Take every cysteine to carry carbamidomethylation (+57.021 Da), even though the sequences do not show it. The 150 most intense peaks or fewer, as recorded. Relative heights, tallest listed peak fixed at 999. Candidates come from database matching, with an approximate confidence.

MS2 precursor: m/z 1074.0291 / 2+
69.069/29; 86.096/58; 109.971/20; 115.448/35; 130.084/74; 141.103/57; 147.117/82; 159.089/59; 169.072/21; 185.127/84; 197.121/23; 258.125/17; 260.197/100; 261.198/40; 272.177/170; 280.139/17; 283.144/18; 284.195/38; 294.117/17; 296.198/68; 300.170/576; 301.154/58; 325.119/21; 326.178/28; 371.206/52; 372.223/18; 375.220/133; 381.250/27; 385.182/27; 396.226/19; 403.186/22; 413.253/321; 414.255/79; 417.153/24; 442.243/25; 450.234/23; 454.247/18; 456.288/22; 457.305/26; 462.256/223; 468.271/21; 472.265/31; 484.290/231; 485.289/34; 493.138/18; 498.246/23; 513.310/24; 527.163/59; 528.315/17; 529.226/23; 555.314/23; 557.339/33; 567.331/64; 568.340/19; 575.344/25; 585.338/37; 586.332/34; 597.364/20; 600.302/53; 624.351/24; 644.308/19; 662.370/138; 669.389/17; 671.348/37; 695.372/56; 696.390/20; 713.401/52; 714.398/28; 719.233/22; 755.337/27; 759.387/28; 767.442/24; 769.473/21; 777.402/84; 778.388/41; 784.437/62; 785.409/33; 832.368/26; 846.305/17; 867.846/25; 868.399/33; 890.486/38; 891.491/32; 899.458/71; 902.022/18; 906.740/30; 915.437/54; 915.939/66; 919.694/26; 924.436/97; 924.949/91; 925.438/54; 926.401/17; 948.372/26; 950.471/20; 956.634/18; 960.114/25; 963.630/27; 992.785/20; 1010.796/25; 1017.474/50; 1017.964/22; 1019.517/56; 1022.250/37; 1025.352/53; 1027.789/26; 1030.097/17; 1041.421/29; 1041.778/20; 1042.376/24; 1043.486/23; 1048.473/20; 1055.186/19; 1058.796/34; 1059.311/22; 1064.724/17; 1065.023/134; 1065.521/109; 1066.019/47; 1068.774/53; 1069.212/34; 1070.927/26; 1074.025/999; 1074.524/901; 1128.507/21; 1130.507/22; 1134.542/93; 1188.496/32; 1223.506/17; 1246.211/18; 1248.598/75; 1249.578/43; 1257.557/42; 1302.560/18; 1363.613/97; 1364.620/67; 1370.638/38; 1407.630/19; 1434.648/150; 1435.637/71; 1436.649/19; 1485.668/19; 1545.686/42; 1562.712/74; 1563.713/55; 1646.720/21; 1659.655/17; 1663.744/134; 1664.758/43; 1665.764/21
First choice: LWLATQADNDEIDSLSDLK, 99%
Modified residues: none | Chemical formula: C93H147N23O35 | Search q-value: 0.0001 | Observed mass: 2146.044 Da | Order not shown by the fragments: L18-K19
Peaks accounted for:
* 86.096 = imm L/I
* 130.084 = y1-NH3
* 159.089 = imm W
* 185.127 = int LA
* 260.197 = y2
* 261.198 = y2 13C
* 272.177 = a2
* 300.170 = b2
* 371.206 = int WLA
* 375.220 = y3
* 413.253 = b3
* 414.255 = b3 13C
* 462.256 = y4
* 484.290 = b4
* 485.289 = b4 13C
* 557.339 = y5-H2O
* 567.331 = b5-H2O
* 575.344 = y5
* 585.338 = b5
* 662.370 = y6
* 695.372 = b6-H2O
* 713.401 = b6
* 714.398 = b6 13C
* 759.387 = y7-H2O
* 777.402 = y7
* 784.437 = b7
* 832.368 = y15²⁺
* 890.486 = y8
* 891.491 = y8 13C
* 899.458 = b8
* 915.437 = y17-H2O²⁺
* 915.939 = y17-NH3²⁺
* 924.436 = y17²⁺
* 1017.474 = y18²⁺
* 1019.517 = y9
* 1065.023 = prec-H2O²⁺
* 1065.521 = prec-H2O²⁺ 13C
* 1066.019 = prec-H2O²⁺ 13C2
* 1074.025 = prec²⁺
* 1074.524 = prec²⁺ 13C
* 1128.507 = b10
* 1134.542 = y10
* 1248.598 = y11
* 1257.557 = b11
* 1363.613 = y12
* 1364.620 = y12 13C
* 1370.638 = b12
* 1434.648 = y13
* 1485.668 = b13
* 1545.686 = y14-NH3
* 1562.712 = y14
* 1563.713 = y14 13C
* 1646.720 = y15-NH3
* 1663.744 = y15
* 1664.758 = y15 13C
* 1665.764 = y15 13C2

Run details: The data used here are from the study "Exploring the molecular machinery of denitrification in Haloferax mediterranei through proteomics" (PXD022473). The sample was taken from Haloferax mediterranei ATCC 33500. Conditions of this sample: strain: R-4 (ATCC 33500); material: membrane fraction (detergent micelles); genotype: wild type; treatment: anaerobic with 50 mM nitrate (denitrifying); time: 6 days anaerobic incubation; medium: 20% salt water with 0.5% yeast extract; extract: Triton X-100 solubilised membrane proteins; method: reversed-phase peptide LC, positive ESI QTOF, Auto MS/MS. Protease for the digest: trypsin. Fragmentation | CID.